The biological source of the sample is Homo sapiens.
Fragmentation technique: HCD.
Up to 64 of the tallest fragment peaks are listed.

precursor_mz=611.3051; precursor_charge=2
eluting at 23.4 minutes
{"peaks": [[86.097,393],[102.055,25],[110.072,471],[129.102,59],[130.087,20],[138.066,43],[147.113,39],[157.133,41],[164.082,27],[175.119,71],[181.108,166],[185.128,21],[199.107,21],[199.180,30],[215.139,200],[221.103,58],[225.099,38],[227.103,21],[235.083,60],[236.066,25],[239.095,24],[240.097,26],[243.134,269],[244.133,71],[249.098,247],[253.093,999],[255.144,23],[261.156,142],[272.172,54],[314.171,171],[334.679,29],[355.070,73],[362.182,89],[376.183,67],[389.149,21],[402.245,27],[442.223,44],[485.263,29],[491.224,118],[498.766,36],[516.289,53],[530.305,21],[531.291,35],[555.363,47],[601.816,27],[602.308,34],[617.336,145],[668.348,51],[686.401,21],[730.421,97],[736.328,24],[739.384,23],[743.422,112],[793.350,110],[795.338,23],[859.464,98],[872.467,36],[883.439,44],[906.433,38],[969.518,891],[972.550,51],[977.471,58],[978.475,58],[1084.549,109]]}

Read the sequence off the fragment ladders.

The precursor sits at m/z 611.3051 with charge 2+, so the neutral mass is 1220.596 Da.

y series (read from the C-terminus; start 19.018, water plus a proton):
y1 175.119: +156.101 = R
y2 272.172: +97.053 = P
y(n) 555.363: +283.191 = a gap that this step does not resolve
y(n) 686.401: +131.038 = M
y(n) 743.422: +57.021 = G
y(n) 872.467: +129.045 = E
y(n) 969.518: +97.051 = P
y(n) 1084.549: +115.031 = D
The gap from the last y ion to the whole peptide (MH+) is 137.05, which corresponds to H

Partial sequence: HDPEGM[283.191 Da]PR.

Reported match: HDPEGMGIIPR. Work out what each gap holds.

GII accounts for the 283.191 gap (calc. 283.190).
Peptide mass: 1220.597 Da (calculated).

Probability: 0.99
What each peak is: 86.097 = imm(L/I), 102.055 = imm(E), 110.072 = imm(H), 175.119 = y1, 199.107 = int(PE-CO), 225.099 = a2, 227.103 = int(PE), 235.083 = b2-H2O, 253.093 = b2, 255.144 = y2-NH3, 272.172 = y2, 485.263 = y9^2, 555.363 = y5, 602.308 = parent-H2O^2, 686.401 = y6, 743.422 = y7, 872.467 = y8, 969.518 = y9, 1084.549 = y10